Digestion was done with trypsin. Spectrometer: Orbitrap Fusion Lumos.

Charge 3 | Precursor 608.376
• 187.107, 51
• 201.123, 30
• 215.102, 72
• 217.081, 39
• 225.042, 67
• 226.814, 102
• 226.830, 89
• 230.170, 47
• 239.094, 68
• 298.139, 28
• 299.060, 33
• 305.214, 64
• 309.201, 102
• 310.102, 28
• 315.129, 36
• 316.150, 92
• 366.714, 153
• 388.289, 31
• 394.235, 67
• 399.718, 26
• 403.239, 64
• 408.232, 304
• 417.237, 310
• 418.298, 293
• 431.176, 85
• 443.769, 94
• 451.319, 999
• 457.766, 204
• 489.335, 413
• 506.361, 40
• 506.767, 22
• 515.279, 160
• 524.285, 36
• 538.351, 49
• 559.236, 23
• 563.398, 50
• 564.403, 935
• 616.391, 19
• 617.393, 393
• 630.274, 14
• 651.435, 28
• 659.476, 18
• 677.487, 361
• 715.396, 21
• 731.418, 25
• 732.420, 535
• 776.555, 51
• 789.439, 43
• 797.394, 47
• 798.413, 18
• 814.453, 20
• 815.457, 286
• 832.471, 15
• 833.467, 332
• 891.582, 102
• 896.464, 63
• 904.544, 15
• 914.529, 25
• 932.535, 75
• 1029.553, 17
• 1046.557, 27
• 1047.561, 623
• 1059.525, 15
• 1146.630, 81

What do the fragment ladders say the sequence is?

The precursor m/z of 608.376 at charge 3+ translates to a neutral mass of 1822.106 Da.

y ions in order from the C-terminus, measured from water plus a proton (19.018):
y1 451.319: +432.301 = K(+304.21)
y2 564.403: +113.084 = L/I
y3 677.487: +113.084 = L/I
y4 776.555: +99.068 = V
y5 891.582: +115.027 = D
Remainder from the last y ion to MH+: 931.53 = a gap (residues unknown)

Reading from the N-terminal end, the b series starts at a proton (1.007):
b1 418.298: +417.291 = L/I with the terminal +304.21
b2 489.335: +71.037 = A
b3 617.393: +128.058 = Q
b4 732.420: +115.027 = D
b5 833.467: +101.047 = T
b6 932.535: +99.068 = V
b7 1047.561: +115.026 = D
b8 1146.630: +99.069 = V
The last b ion falls 658.47 short of MH+ minus water, which corresponds to a gap (residues unknown)

With a calculated mass of 1822.106 Da, [TMTpro]-LAQDTVDVLLK[TMTpro] is the matched peptide. Telling L from I takes more than these masses.

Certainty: very strong
Peak labels: y1 (451.319), y2 (564.403), b7 (1047.561), b4 (732.420), b2 (489.335), b3 (617.393), y3 (677.487), b5 (833.467), b1 (418.298), b5-H2O (815.457), y5 (891.582), int. DTV (316.150), int. DTVD (431.176), b8 (1146.630), b6 (932.535), int. VD (215.102), intact tag (305.214), int. VD-CO (187.107), y4 (776.555), int. DT (217.081), int. AQD (315.129), int. TV (201.123), int. DTV-H2O (298.139), b6-H2O (914.529), b4-NH3 (715.396), y3-H2O (659.476), b7-H2O (1029.553), a6 (904.544)